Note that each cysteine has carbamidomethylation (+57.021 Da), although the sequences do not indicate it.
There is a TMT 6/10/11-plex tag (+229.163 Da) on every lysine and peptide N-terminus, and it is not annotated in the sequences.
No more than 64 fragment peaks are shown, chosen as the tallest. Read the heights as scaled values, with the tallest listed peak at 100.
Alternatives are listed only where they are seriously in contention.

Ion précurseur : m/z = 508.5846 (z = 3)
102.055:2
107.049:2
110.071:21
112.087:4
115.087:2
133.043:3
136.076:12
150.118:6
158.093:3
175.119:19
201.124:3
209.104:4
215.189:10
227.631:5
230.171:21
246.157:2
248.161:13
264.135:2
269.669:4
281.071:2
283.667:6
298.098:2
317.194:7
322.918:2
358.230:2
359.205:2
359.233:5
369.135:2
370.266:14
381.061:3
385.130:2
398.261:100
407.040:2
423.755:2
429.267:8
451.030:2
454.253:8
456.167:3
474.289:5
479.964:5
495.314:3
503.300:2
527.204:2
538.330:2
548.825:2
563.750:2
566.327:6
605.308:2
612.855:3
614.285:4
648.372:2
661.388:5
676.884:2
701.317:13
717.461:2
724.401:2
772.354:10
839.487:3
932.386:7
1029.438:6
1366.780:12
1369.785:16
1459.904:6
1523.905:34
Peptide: PAPPCASCHAAR
Match confidence: 99%
Next best: none close
Theoretical neutral mass: 1522.7336 Da
Mass error: -1.1 ppm
Bonds covered: 10 of 11
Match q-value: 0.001
Precursor neutral mass: 1522.732 Da
Residues the ladder does not order: P1-A2
Peak labels:
immonium H	110.07
immonium R-NH3	112.09
immonium C(cam)	133.04
y1-NH3	158.09
y1	175.12
internal HA	209.10
y4++	227.63
whole tag	230.17
y2	246.16
internal CH	298.10
y3	317.19
internal CHA	369.14
a2	370.27
internal SCH	385.13
b2	398.26
y4	454.25
internal ASCH	456.17
b3	495.31
y10++	563.75
y5	614.29
y6	701.32
y7	772.35
y8	932.39
y9	1029.44

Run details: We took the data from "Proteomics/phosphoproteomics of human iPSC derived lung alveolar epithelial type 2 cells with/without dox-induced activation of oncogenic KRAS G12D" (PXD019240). The sample comes from Homo sapiens. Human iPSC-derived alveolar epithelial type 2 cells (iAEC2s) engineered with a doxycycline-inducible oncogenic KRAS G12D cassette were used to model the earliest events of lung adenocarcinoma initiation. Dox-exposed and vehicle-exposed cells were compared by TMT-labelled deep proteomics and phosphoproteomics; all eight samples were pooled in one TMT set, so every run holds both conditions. Recorded for this sample: strain: iPSC line with NKX2-1 GFP and SFTPC tdTomato reporters; material: iPSC-derived alveolar epithelial type 2 cells; genotype: doxycycline-inducible KRAS G12D in AAVS1; extract: whole proteome; tmt mix: doxycycline vs vehicle. Protein cleavage by trypsin. The data come from Q Exactive HF-X. Fragment m/z values are singly charged equivalents where a charge could be assigned, and as recorded otherwise.